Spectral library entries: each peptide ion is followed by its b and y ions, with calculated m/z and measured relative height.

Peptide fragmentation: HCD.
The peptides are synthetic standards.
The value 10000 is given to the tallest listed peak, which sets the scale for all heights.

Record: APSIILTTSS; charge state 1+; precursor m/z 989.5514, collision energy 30
482.30	10000 "b5"
369.21	8398 "b4"
595.38	4399 "b6"
256.13	2900 "b3"
169.10	1300 "b2"
696.43	1100 "b7"
294.13	500 "y3"

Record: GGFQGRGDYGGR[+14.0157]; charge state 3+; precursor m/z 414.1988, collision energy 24
490.24	10000 "y9^2"
426.21	8799 "y8^2"
563.77	2900 "y10^2"
303.18	600 "y3"
466.24	600 "y4"
262.12	500 "b3"
115.05	400 "b2"
397.70	200 "y7^2"
592.28	200 "y11^2"
638.29	200 "y6"
246.16	100 "y2"
390.18	100 "b4"
775.35	100 "b8"

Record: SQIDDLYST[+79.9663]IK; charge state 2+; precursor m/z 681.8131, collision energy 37
216.10	10000 "b2"
147.11	3401 "y1"
260.20	1100 "y2"
1034.44	1000 "y8"
691.31	800 "y5"
329.18	500 "b3"